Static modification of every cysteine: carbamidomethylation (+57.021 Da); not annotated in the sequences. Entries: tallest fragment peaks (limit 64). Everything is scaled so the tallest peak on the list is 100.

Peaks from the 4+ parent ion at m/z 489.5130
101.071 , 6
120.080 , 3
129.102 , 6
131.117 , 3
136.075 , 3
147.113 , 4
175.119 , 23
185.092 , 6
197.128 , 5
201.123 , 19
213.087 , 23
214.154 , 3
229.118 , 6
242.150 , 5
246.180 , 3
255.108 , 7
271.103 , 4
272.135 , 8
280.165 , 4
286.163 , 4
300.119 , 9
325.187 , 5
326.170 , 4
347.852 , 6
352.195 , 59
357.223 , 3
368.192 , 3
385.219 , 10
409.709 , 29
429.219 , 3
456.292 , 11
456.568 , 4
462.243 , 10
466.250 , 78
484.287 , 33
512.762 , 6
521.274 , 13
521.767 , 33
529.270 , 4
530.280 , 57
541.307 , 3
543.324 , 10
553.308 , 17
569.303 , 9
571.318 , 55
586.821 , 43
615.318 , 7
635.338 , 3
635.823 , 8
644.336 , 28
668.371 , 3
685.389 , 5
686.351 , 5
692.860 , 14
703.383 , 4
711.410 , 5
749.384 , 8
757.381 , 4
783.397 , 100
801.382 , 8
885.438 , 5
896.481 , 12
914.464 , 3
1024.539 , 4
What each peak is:
imm Q 101.07
y1 175.12
int(SP) 185.09
int(DL-CO) 201.12
int(PD) 213.09
int(LQ-CO) 214.15
int(DL) 229.12
int(LQ) 242.15
b2-NH3 255.11
b2 272.14
b5^2 286.16
int(SPD) 300.12
int(PDL) 326.17
y6^2 352.20
a3 357.22
b3-NH3 368.19
b3 385.22
y7^2 409.71
y3-NH3 429.22
a4 456.29
y12^3 462.24
y8^2 466.25
b4 484.29
y9-H2O^2 521.27
y9-NH3^2 521.77
y9^2 530.28
a5 543.32
b5-H2O 553.31
b5 571.32
y10^2 586.82
y5-NH3 615.32
y11-NH3^2 635.82
y11^2 644.34
b6 668.37
y6-NH3 686.35
y12^2 692.86
y6 703.38
b7 783.40
y7-NH3 801.38
b8 896.48
y8-NH3 914.46
b9 1024.54
Leading candidate: DRLVSPDLQLDASVRDR [99%]
Modified residues: none | Formula: C81H139N27O29 | Share of listed intensity explained: 89% | Cleavages seen: 11 of 16 | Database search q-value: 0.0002 | Protein match: Titin (TTN, Q8WZ42) | Species: Homo sapiens

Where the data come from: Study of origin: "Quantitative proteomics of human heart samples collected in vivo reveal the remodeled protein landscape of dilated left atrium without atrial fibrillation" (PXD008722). Organism: Homo sapiens. Recorded for this sample: material: right atrium biopsy; clinical group: mitral valve regurgitation; fraction: 9. Proteins were cut into peptides with trypsin. For these measurements the instrument was Q Exactive and fragmentation was done by HCD.